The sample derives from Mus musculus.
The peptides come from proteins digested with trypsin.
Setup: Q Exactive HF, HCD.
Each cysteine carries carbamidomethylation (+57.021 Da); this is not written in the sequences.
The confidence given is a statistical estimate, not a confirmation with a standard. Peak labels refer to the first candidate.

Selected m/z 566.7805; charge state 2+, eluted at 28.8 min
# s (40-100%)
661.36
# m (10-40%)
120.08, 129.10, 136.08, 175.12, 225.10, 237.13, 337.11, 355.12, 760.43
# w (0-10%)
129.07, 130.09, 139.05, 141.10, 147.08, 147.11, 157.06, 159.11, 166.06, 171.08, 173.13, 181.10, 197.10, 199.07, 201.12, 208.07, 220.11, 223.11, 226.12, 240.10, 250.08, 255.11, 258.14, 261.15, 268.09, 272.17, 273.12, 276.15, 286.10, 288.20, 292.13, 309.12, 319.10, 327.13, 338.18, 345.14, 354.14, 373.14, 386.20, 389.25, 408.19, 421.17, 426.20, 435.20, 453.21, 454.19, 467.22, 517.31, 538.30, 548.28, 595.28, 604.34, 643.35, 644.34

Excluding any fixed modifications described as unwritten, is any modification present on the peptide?
Yes; cyclisation to pyroglutamate on the N-terminus.

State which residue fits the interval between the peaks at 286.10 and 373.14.
The gap equals 87.04 and corresponds to serine (S), which has a residue mass of 87.03.

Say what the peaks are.
175.12	y1
288.20	y2
389.25	y3
517.31	y4
604.34	y5
661.36	y6
760.43	y7
199.07	b2
286.10	b3
373.14	b4
643.35	y6-H2O
268.09	b3-H2O
355.12	b4-H2O
454.19	b5-H2O
171.08	a2
345.14	a4
255.11	int GSQ-H2O
273.12	int GSQ

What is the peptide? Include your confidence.
(pyro)-QSSSVGSQTLR (confidence 99%)

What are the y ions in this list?
y1, y2, y3, y4, y5, y6 and y7.